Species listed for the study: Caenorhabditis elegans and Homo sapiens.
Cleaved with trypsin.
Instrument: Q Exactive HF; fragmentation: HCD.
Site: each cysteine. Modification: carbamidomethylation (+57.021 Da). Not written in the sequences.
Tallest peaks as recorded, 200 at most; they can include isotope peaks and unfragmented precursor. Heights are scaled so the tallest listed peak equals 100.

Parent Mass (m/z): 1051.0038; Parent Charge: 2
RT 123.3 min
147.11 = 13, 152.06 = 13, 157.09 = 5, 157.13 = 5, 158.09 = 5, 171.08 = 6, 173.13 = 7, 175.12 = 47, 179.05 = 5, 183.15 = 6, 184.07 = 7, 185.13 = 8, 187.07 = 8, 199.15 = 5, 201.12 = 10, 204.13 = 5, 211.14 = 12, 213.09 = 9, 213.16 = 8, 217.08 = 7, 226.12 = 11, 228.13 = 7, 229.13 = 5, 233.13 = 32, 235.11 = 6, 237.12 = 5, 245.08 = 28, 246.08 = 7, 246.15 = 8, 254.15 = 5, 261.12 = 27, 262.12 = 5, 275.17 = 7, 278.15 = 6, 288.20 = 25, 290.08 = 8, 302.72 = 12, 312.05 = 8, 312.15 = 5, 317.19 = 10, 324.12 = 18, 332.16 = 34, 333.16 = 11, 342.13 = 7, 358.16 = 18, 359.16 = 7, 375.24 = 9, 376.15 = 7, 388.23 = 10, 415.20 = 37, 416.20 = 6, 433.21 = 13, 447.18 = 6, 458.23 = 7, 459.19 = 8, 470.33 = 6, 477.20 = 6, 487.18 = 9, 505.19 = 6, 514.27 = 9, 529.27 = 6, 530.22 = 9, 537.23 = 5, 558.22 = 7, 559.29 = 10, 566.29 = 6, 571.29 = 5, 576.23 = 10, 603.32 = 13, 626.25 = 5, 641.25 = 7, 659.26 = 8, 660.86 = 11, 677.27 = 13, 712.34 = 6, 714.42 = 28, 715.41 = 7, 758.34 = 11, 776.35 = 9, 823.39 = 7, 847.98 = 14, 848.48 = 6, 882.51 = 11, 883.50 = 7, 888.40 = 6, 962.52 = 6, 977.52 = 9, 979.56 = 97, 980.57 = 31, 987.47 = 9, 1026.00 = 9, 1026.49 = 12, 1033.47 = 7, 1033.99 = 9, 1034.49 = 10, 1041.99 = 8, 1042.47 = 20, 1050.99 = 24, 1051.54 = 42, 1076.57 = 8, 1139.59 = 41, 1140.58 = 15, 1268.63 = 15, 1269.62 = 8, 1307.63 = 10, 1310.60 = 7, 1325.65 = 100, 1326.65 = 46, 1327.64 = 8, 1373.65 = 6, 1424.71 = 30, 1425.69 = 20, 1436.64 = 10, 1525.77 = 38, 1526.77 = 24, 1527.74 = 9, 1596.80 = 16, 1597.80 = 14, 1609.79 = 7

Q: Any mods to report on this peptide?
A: No.

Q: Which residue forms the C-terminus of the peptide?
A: Arginine (R)

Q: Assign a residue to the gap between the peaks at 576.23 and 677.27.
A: Taking the difference yields 101.04, in agreement with threonine (T), residue mass 101.05.

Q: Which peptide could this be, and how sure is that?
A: EDPYATVGECPPAPEISLR, almost certain

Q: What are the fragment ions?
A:
m/z 158.09: y_1-NH3
m/z 173.13: int TV-CO
m/z 175.12: y_1
m/z 187.07: int GE
m/z 201.12: int TV
m/z 213.09: int DP
m/z 217.08: a_2
m/z 233.13: int PY-CO
m/z 235.11: int YA
m/z 245.08: b_2
m/z 246.08: b_2 iso1
m/z 261.12: int PY
m/z 288.20: y_2
m/z 290.08: int EC
m/z 324.12: b_3-H2O
m/z 332.16: int PYA
m/z 333.16: int PYA iso1
m/z 342.13: b_3
m/z 375.24: y_3
m/z 376.15: int DPY
m/z 433.21: int PYAT
m/z 477.20: a_4
m/z 487.18: b_4-H2O
m/z 505.19: b_4
m/z 558.22: b_5-H2O
m/z 576.23: b_5
m/z 659.26: b_6-H2O
m/z 677.27: b_6
m/z 714.42: y_6
m/z 758.34: b_7-H2O
m/z 776.35: b_7
m/z 882.51: y_8
m/z 962.52: y_9-NH3
m/z 979.56: y_9
m/z 980.57: y_9 iso1
m/z 1041.99: p-H2O++
m/z 1042.47: p-NH3++
m/z 1139.59: y_10
m/z 1268.63: y_11
m/z 1307.63: y_12-H2O
m/z 1325.65: y_12
m/z 1326.65: y_12 iso1
m/z 1424.71: y_13
m/z 1525.77: y_14
m/z 1526.77: y_14 iso1
m/z 1596.80: y_15
m/z 1597.80: y_15 iso1